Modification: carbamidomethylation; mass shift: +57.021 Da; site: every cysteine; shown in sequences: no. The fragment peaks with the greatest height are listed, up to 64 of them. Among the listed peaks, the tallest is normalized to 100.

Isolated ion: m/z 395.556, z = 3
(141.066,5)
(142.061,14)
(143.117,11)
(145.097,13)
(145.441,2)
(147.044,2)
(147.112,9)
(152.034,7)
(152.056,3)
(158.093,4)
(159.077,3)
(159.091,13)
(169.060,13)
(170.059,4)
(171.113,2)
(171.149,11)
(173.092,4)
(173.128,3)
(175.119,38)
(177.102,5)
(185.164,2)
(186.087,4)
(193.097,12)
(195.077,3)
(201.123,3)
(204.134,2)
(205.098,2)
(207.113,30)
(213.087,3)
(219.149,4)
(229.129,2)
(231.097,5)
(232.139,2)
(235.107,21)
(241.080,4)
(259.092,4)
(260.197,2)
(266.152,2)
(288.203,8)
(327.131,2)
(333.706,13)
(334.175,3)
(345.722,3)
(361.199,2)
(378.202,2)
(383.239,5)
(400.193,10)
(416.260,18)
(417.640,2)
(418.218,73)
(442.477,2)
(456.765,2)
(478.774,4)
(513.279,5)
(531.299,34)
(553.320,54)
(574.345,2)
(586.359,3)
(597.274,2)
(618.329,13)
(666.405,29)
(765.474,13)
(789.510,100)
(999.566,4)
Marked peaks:
y1	175.119
y2	288.203
y3	416.260
y4	553.320
y5	666.405
y5++	333.706
y6	765.474
y6++	383.239
y8	999.566
b2	186.087
b2-NH3	169.060
a2	158.093
SFV internal	334.175
Assignment: GQSFVLHQIR, confident, 99%
PTMs: none; Theoretical neutral mass: 1183.6462 Da; Intensity explained: 30%; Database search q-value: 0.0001; Protein match: Pseudouridylate synthase 1 homolog (pus-1, Q9XXN0); Position in protein: 242-251; Taxon: Caenorhabditis elegans; Measured neutral mass: 1183.646 Da; Order not fixed by the main ion series: G1-Q2, S3-F4

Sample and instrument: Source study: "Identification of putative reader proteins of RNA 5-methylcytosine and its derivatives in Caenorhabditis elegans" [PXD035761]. Species of origin: Caenorhabditis elegans. The sample: material: whole worm lysate, RNA bait pulldown; time: gravid adult; medium: NGM plates with E. coli HB101. The protease used was trypsin. Recorded on Q Exactive. Note that fragments of known charge are reported as if singly charged.